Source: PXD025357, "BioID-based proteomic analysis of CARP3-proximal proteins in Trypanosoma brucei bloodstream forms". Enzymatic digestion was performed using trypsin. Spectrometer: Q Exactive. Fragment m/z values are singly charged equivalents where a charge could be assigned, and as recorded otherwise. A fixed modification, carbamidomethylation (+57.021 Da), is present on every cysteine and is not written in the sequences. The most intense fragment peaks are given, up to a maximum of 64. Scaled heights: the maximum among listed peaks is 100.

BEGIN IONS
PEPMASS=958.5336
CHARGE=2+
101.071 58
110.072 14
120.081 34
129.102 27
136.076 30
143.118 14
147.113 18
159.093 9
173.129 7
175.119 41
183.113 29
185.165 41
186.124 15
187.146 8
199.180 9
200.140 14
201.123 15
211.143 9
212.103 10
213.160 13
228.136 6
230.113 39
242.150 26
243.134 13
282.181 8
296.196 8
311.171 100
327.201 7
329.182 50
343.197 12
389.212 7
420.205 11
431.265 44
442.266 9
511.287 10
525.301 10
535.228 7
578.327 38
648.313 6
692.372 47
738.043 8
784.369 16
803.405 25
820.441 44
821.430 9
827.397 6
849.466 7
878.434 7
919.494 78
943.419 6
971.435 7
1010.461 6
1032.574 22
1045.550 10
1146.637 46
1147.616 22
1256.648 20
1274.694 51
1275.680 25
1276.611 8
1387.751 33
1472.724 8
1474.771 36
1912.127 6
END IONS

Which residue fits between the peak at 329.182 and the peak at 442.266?
The gap is 113.084, which matches leucine or isoleucine (L/I), residue mass 113.084.

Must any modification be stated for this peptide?
No, nothing to report.

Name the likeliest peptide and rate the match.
{"VTQLSIQNLVQNFGNIK": "very strong, 99%"}

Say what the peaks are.
y1 (147.11); y4 (431.27); y5 (578.33); y6 (692.37); y7 (820.44); y8 (919.49); y9 (1032.57); y10 (1146.64); y11 (1274.69); y12 (1387.75); b2 (201.12); b3 (329.18); b4 (442.27); y1-H2O (129.10); y7-NH3 (803.41); y15-H2O(2+) (849.47); b2-H2O (183.11); b3-H2O (311.17); b5-H2O (511.29); a2 (173.13); internal LV-CO (185.17); internal NL-CO (200.14); internal TQ-H2O (212.10); internal LV (213.16); internal NL (228.14); internal TQ (230.11); internal QL (242.15); internal NLV (327.20); internal TQL (343.20); Imm-Q (101.07); Imm-F (120.08)